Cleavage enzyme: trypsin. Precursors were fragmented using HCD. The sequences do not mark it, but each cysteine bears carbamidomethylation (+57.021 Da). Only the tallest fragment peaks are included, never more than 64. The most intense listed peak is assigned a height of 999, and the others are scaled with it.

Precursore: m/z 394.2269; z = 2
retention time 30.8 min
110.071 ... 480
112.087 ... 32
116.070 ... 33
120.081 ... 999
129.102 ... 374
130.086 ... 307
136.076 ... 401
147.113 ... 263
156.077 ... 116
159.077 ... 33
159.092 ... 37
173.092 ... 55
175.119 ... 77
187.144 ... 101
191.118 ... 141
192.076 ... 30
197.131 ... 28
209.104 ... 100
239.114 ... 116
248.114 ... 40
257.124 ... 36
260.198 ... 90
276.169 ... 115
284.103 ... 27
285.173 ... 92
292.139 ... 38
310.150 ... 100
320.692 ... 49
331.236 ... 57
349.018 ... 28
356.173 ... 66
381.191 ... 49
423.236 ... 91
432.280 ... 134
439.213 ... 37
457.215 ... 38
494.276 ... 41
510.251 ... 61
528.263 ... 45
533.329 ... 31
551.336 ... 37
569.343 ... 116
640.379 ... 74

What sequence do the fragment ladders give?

With a charge of 2+, the precursor at m/z 394.2269 amounts to 786.439 Da as a neutral molecule.

Reading from the C-terminal end, the y series starts at water plus a proton (19.018):
y1 147.113: +128.095 = K
y2 260.198: +113.085 = L/I
y3 331.236: +71.038 = A
y4 432.280: +101.044 = T
y5 569.343: +137.063 = H
y6 640.379: +71.036 = A
How far from the last y ion to MH+? 147.07 = F

Start at 1.007 (a proton) and follow the b series from the N-terminus:
b? 356.173: +355.166 = an unresolved gap
b? 457.215: +101.042 = T
b? 528.263: +71.048 = A
Delta mass, final b ion to full peptide (MH+ minus water): 241.17 = maybe K + L/I; order not shown

Result: FAHTALK, 786.439 Da (calculated). Telling L from I takes more than these masses.

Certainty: 99%
Peak annotations: H immonium (110.07) | F immonium (120.08) | y1-H2O+ (129.10) | y1-NH3+ (130.09) | y1+ (147.11) | internal-TA (173.09) | a2+ (191.12) | internal-AH (209.10) | internal-HT (239.11) | y2+ (260.20) | y5-H2O++ (276.17) | y5++ (285.17) | internal-AHT-H2O (292.14) | internal-AHT (310.15) | y6++ (320.69) | y3+ (331.24) | b3+ (356.17) | internal-AHTA (381.19) | internal-HTAL (423.24) | y4+ (432.28) | b4-H2O+ (439.21) | b4+ (457.22) | b5-H2O+ (510.25) | b5+ (528.26) | y5-H2O+ (551.34) | y5+ (569.34) | y6+ (640.38)